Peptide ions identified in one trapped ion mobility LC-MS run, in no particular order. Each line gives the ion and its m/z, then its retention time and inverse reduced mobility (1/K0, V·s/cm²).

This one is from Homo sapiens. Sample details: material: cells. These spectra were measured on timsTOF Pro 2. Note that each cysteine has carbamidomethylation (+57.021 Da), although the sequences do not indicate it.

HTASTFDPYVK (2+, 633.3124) RT 45.0 min; 1/K0 = 0.916
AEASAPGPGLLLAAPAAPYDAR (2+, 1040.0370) RT 92.7 min; 1/K0 = 1.196
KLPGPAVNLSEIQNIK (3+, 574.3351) RT 82.3 min; 1/K0 = 0.792
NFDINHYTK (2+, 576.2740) RT 48.1 min; 1/K0 = 0.877
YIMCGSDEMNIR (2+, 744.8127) RT 66.7 min; 1/K0 = 0.986
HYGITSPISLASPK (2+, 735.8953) RT 69.8 min; 1/K0 = 1.007
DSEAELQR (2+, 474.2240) RT 33.1 min; 1/K0 = 0.792
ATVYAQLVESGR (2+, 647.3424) RT 65.3 min; 1/K0 = 0.922
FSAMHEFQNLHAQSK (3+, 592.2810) RT 56.0 min; 1/K0 = 0.830
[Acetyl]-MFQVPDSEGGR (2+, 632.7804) RT 85.1 min; 1/K0 = 0.905
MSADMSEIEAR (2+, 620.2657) RT 56.7 min; 1/K0 = 0.892
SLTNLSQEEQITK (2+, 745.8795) RT 60.3 min; 1/K0 = 0.984
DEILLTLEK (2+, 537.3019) RT 83.1 min; 1/K0 = 0.849
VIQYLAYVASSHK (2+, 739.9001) RT 70.3 min; 1/K0 = 1.038
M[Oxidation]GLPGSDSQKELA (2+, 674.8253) RT 52.5 min; 1/K0 = 0.971
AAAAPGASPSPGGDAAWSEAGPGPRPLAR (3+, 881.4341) RT 67.6 min; 1/K0 = 0.966
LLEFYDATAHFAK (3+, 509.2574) RT 83.5 min; 1/K0 = 0.796
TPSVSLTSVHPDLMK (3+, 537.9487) RT 73.5 min; 1/K0 = 0.840
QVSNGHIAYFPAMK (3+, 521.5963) RT 62.7 min; 1/K0 = 0.862
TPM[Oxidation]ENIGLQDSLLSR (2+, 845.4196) RT 80.1 min; 1/K0 = 1.036
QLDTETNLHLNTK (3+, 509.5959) RT 50.8 min; 1/K0 = 0.799
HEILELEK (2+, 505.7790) RT 42.5 min; 1/K0 = 0.827
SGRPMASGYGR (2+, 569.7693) RT 12.8 min; 1/K0 = 0.844
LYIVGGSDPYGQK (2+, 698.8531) RT 66.0 min; 1/K0 = 0.973
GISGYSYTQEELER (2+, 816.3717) RT 65.3 min; 1/K0 = 1.020
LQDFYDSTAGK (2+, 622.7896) RT 53.6 min; 1/K0 = 0.898
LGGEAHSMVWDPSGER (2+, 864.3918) RT 61.1 min; 1/K0 = 1.042
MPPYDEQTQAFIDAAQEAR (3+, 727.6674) RT 92.5 min; 1/K0 = 0.944
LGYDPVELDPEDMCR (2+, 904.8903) RT 90.5 min; 1/K0 = 1.049
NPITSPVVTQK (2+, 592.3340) RT 47.5 min; 1/K0 = 0.883
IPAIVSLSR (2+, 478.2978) RT 70.2 min; 1/K0 = 0.803
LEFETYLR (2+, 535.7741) RT 80.3 min; 1/K0 = 0.860
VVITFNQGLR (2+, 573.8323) RT 70.9 min; 1/K0 = 0.854
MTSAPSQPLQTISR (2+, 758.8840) RT 57.5 min; 1/K0 = 1.002
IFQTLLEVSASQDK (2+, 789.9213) RT 87.1 min; 1/K0 = 1.055
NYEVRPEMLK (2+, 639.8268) RT 52.5 min; 1/K0 = 0.909
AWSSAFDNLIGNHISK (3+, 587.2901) RT 90.5 min; 1/K0 = 0.843
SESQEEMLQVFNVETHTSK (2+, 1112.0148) RT 84.3 min; 1/K0 = 1.297
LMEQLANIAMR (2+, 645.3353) RT 88.4 min; 1/K0 = 0.928
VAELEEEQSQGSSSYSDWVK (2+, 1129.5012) RT 77.0 min; 1/K0 = 1.175
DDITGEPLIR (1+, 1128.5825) RT 67.0 min; 1/K0 = 1.491
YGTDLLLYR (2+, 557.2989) RT 79.0 min; 1/K0 = 0.868
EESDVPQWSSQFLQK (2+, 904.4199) RT 87.5 min; 1/K0 = 1.073
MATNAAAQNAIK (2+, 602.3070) RT 38.6 min; 1/K0 = 0.869
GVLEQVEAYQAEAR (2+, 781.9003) RT 82.8 min; 1/K0 = 1.017
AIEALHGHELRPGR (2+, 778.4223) RT 38.9 min; 1/K0 = 1.017
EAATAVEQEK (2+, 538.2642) RT 13.8 min; 1/K0 = 0.818
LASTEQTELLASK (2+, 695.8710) RT 55.2 min; 1/K0 = 0.946
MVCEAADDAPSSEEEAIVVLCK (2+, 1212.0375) RT 88.2 min; 1/K0 = 1.245
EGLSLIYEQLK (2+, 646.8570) RT 90.4 min; 1/K0 = 0.943
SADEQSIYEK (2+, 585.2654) RT 37.7 min; 1/K0 = 0.874
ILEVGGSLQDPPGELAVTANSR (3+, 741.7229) RT 89.5 min; 1/K0 = 0.993
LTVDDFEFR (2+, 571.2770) RT 86.6 min; 1/K0 = 0.866
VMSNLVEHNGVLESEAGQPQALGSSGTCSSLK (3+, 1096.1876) RT 79.1 min; 1/K0 = 1.043
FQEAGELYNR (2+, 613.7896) RT 50.9 min; 1/K0 = 0.900
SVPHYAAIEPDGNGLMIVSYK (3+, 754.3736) RT 89.3 min; 1/K0 = 0.889
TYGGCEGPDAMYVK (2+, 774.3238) RT 56.8 min; 1/K0 = 0.969
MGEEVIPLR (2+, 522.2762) RT 66.8 min; 1/K0 = 0.820